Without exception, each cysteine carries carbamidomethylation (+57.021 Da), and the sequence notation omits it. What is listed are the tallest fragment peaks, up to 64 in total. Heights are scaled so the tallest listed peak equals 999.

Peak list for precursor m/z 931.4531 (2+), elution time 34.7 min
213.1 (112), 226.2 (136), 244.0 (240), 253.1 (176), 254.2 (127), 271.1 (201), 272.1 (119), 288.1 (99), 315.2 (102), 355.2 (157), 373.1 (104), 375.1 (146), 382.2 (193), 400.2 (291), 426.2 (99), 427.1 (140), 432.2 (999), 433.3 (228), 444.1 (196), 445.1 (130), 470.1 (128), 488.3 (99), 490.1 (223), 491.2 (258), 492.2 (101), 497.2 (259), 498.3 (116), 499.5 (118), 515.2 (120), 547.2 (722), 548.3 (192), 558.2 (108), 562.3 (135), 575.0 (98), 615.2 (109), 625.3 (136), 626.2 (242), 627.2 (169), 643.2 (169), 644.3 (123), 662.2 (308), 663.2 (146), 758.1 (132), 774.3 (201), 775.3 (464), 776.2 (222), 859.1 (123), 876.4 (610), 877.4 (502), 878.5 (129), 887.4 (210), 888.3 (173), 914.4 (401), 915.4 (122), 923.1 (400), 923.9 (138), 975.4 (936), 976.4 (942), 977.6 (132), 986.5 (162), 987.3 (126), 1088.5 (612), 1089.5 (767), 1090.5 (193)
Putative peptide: KAAENEMIVTLDDQER
Certainty: confident
Chemical formula: C76H128N22O30S
Monoisotopic mass: 1860.8887 Da
Precursor error: +1.6 ppm
Matched intensity: 52%
Bonds covered: 10 of 15
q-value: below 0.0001
Protein match: Phenylalanine--tRNA ligase beta subunit (pheT, P17922)
Location: 289-304
Protein's organism: Bacillus subtilis
Precursor neutral mass: 1860.892 Da
Stretches of unproven order: K1-A3, N5-E6, Q14-R16
Assignments:
y3+ +QER 432.2
y4+ +D 547.2
y5+ +D 662.2
y6+ +L 775.3
y7+ +T 876.4
y8+ +V 975.4
y8++ 488.3
y9+ +I 1088.5
b3+ +KAA 271.1
b4+ +E 400.2
b6+ +NE 643.2
b7+ +M 774.3
b8+ +I 887.4
b9+ +V 986.5
b3-H2O+ 253.1
b4-H2O+ 382.2
b5-NH3+ 497.2
b6-H2O+ 625.3
b6-NH3+ 626.2
a6+ 615.2
y3+ 13C 433.3
b5-NH3+ 13C 498.3
y4+ 13C 548.3
y5+ 13C 663.2
y6+ 13C 776.2
b9+ 13C 987.3

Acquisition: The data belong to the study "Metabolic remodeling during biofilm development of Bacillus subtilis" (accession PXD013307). Organism(s): Bacillus subtilis subsp. subtilis NCIB 3610 = ATCC 6051 = DSM 10. The sample: strain: NCIB 3610; material: pellicle biofilm cells; time: 32 h. Protease used: trypsin. How were the ions fragmented? By HCD. Expect fragment mass errors of up to 0.5 m/z.